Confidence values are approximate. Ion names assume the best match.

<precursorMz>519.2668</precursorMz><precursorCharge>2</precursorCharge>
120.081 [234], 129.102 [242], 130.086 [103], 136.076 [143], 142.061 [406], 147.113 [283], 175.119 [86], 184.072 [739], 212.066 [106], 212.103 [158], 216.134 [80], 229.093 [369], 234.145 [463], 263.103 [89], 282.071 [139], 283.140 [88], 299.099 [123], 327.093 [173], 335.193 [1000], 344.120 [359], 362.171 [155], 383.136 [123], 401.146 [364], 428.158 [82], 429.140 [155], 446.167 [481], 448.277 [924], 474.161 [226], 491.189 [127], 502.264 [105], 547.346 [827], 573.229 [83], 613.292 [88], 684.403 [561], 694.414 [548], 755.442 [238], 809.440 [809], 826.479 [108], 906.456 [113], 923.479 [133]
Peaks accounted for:
120.08: imm F
129.10: y1-H2O
130.09: y1-NH3
147.11: y1
212.07: b2-NH3
216.13: y2-H2O
229.09: b2
234.15: y2
263.10: internal DF
327.09: b3-NH3
335.19: y3
344.12: b3
362.17: internal DFV
448.28: y4
474.16: b4-NH3
491.19: b4
547.35: y5
573.23: b5-NH3
694.41: y6
809.44: y7
906.46: y8-NH3
923.48: y8
Candidates, best first:
1. [Carbamidomethyl]-GNDFVITSK (likely, 75%)
2. other (long shot, 25%)

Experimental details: organism=Scophthalmus maximus. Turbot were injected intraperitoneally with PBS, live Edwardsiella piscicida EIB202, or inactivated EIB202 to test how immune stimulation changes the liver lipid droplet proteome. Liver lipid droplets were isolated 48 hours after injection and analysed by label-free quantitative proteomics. Conditions of this sample: material: liver lipid droplets; time: 48 hours post-injection; treatment: PBS injection (control). The proteins underwent trypsin digestion. Which instrument and fragmentation? Q Exactive HF and HCD.